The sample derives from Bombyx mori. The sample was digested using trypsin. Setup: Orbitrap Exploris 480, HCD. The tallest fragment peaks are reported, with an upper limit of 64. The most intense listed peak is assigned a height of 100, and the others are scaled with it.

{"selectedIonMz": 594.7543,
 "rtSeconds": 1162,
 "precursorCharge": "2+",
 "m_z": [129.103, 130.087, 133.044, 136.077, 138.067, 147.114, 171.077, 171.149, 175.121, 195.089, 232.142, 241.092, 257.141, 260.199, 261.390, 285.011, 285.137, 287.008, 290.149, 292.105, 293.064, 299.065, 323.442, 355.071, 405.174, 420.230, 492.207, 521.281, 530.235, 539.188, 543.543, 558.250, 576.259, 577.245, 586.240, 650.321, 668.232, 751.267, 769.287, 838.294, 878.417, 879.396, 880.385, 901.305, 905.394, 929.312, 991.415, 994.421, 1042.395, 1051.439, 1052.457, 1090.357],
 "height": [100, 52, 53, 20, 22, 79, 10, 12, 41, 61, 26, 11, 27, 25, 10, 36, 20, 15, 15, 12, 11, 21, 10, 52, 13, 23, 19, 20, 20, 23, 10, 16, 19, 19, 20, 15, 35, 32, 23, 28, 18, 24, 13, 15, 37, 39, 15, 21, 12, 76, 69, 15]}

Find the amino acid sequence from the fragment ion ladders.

Given a precursor m/z of 594.7543 and a charge of 2+, the neutral mass equals 1187.494 Da.

y ladder, starting at 19.018 for water plus a proton, read from the C-terminus:
y1 147.114: +128.096 = K
y2 260.199: +113.085 = L/I
y3 420.230: +160.031 = C(+57.02)
y4 521.281: +101.051 = T
y5 650.321: +129.040 = E
y7 879.396: +229.075 = perhaps D + N (order unknown)
y8 994.421: +115.025 = D
y9 1051.439: +57.018 = G
From the final y ion to the whole peptide (MH+): 137.06 = H

b series, read from the N-terminus, beginning at a proton (1.007):
b2 195.089: +194.082 = perhaps G + H (order unknown)
b? 539.188: +344.099 = a gap, left open
b? 668.232: +129.044 = E
b? 769.287: +101.055 = T
b? 929.312: +160.025 = C(+57.02)
b? 1042.395: +113.083 = L/I
From the last b ion to the whole peptide (MH+, less water): 128.10 = K

Reading, N- to C-terminus: HGD{229.075}ETC[Carbamidomethyl]LK (unresolved stretches are given as masses). Read L as L or I.

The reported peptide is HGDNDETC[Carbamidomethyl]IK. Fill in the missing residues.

229.075: ND, 229.070 by calculation
The peptide's calculated mass is 1187.488 Da.

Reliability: almost certain, 99%
Annotated peaks: y1 147.114; y2 260.199; y3 420.230; y4 521.281; y5 650.321; y7 879.396; y8 994.421; y9 1051.439; b2 195.089; b5 539.188; b6 668.232; b7 769.287; b8 929.312; b9 1042.395; y1-H2O 129.103; y1-NH3 130.087; b3-H2O 292.105; b7-H2O 751.267; parent-NH3++ 586.240; imm C(cam) 133.044